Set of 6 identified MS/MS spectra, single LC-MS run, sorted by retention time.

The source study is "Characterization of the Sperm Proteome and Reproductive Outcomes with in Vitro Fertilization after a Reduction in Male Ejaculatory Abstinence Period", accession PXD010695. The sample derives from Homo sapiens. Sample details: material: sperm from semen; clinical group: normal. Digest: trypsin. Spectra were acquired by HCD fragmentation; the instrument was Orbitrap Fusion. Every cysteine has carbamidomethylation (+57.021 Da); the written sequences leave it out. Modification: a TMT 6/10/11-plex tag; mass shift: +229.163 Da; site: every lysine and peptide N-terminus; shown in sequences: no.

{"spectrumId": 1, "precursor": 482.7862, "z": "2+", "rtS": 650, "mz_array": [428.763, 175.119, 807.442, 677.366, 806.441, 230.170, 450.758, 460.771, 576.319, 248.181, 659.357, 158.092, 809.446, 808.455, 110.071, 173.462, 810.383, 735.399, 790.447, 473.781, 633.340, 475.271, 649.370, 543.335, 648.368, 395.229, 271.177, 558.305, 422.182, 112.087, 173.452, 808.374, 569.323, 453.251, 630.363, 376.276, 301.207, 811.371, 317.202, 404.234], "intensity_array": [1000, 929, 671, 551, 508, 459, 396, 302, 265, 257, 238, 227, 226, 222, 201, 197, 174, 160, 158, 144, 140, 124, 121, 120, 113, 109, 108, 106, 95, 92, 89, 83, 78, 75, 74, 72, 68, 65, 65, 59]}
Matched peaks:
y1: 175.119
b5: 677.366
cleaved tag: 230.170
b4: 576.319
b5-H2O: 659.357
y1-NH3: 158.092
b6: 790.447
precursor-H2O(2+): 473.781
b3: 475.271
a5: 649.370
y6: 648.368
y2-NH3: 271.177
b4-H2O: 558.305
R-NH3 immonium: 112.087
y6-H2O: 630.363
b1: 317.202
b2: 404.234
Proposed sequence: SSATTLR
Certainty: very strong, 98%
Mods: only the fixed ones | Share of listed intensity explained: 42% | Observed mass: 963.558 Da

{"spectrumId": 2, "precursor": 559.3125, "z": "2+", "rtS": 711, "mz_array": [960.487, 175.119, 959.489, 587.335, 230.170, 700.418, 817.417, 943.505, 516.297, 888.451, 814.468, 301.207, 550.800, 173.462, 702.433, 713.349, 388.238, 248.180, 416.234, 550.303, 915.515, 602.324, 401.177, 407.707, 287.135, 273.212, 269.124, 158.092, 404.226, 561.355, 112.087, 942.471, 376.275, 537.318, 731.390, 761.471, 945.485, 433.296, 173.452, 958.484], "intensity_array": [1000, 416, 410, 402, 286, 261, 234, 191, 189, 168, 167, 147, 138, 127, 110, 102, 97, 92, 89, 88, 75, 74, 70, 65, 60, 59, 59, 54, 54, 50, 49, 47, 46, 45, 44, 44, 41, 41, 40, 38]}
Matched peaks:
y1: 175.119
b4: 587.335
cleaved tag: 230.170
b5: 700.418
y7: 817.417
b7: 943.505
b3: 516.297
b6: 814.468
b1: 301.207
precursor-NH3(2+): 550.800
b2: 388.238
precursor-H2O(2+): 550.303
a7: 915.515
y5: 602.324
y3-NH3: 401.177
y2-NH3: 287.135
a1: 273.212
y1-NH3: 158.092
R-NH3 immonium: 112.087
Proposed sequence: ASQALNER
Certainty: very strong, 99%
Mods: only the fixed ones | Share of listed intensity explained: 53% | Observed mass: 1116.610 Da

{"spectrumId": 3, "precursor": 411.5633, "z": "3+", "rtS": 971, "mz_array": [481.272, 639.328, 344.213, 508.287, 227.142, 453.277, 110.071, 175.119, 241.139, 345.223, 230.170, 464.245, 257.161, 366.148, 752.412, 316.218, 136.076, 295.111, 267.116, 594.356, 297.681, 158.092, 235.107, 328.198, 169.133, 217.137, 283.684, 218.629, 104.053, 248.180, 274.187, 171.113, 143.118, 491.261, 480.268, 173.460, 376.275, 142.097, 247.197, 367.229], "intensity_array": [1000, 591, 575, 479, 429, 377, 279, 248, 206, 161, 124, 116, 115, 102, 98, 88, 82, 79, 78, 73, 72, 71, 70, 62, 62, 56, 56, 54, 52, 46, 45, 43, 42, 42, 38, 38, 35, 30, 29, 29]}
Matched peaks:
b2: 481.272
y5: 639.328
b1: 344.213
y4: 508.287
a2: 453.277
H immonium: 110.071
y1: 175.119
b2(2+): 241.139
y3: 345.223
cleaved tag: 230.170
b2-NH3: 464.245
y2-NH3: 257.161
internal MYA: 366.148
y6: 752.412
a1: 316.218
Y immonium: 136.076
internal MY: 295.111
internal MY-CO: 267.116
b3: 594.356
b3(2+): 297.681
y1-NH3: 158.092
internal YA: 235.107
y3-NH3: 328.198
M immonium: 104.053
y2: 274.187
internal AV: 171.113
internal AV-CO: 143.118
y4-NH3: 491.261
Proposed sequence: NHLMYAVR
Certainty: very strong, 99%
Mods: only the fixed ones | Share of listed intensity explained: 86% | Observed mass: 1231.668 Da

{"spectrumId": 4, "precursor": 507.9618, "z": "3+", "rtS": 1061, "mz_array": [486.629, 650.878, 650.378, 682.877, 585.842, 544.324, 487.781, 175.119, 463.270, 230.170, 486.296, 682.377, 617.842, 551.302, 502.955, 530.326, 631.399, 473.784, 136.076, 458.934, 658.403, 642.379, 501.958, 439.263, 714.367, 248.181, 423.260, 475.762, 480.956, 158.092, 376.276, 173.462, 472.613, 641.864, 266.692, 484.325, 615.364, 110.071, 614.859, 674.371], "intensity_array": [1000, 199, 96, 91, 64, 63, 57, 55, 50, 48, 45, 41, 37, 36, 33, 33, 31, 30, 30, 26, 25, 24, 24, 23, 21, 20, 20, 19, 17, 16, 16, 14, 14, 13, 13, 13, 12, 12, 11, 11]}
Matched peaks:
precursor-CH4SO(3+): 486.629
b5(2+): 544.324
b4(2+): 487.781
y1: 175.119
cleaved tag: 230.170
b6(2+): 617.842
precursor-H2O(3+): 501.958
b3(2+): 423.260
y1-NH3: 158.092
y4-CH4SO: 484.325
Proposed sequence: EKEELM(ox)LR
Certainty: strong, 90%
Mods: oxidation on M6 | Share of listed intensity explained: 55% | Observed mass: 1520.864 Da

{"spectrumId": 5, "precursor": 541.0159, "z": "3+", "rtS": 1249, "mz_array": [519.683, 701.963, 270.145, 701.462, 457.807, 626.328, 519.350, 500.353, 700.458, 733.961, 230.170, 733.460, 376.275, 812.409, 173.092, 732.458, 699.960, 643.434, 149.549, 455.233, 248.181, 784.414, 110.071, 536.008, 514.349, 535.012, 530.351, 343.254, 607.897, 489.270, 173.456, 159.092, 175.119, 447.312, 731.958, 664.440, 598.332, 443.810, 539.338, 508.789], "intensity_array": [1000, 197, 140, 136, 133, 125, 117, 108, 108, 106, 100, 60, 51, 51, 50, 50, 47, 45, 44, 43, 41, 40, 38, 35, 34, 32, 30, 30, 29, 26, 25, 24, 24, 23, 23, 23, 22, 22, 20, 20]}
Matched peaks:
precursor-CH4SO(3+): 519.683
b4(2+): 457.807
cleaved tag: 230.170
y1: 376.275
y4-CH4SO: 643.434
b5(2+): 514.349
precursor-H2O(3+): 535.012
y3-CH4SO: 530.351
b1: 343.254
y2: 447.312
Proposed sequence: IVKDIM(ox)AK
Certainty: strong, 85%
Mods: oxidation on M6 | Share of listed intensity explained: 45% | Observed mass: 1620.026 Da

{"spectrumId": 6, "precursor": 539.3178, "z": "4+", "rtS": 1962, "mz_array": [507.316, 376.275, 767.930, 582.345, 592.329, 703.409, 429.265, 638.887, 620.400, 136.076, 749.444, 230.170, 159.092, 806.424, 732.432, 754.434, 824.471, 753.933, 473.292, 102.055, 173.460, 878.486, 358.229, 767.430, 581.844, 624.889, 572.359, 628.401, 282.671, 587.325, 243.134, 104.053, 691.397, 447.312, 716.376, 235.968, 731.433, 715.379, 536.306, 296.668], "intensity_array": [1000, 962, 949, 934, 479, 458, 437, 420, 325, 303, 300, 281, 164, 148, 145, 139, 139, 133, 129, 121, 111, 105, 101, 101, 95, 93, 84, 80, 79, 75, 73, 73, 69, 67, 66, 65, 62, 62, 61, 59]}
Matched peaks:
y2: 507.316
y1: 376.275
b9(2+): 767.930
b6(2+): 582.345
b3: 592.329
b8(2+): 703.409
b2: 429.265
b7(2+): 638.887
y3: 620.400
Y immonium: 136.076
y4: 749.444
cleaved tag: 230.170
b5: 806.424
y8(2+): 732.432
b10(2+): 824.471
internal DK: 473.292
E immonium: 102.055
y5: 878.486
b1: 358.229
internal VDK: 572.359
internal LE: 243.134
M immonium: 104.053
b4: 691.397
y4-H2O: 731.433
Proposed sequence: QAYVDKLEELMK
Certainty: very strong, 99%
Mods: only the fixed ones | Share of listed intensity explained: 85% | Observed mass: 2153.242 Da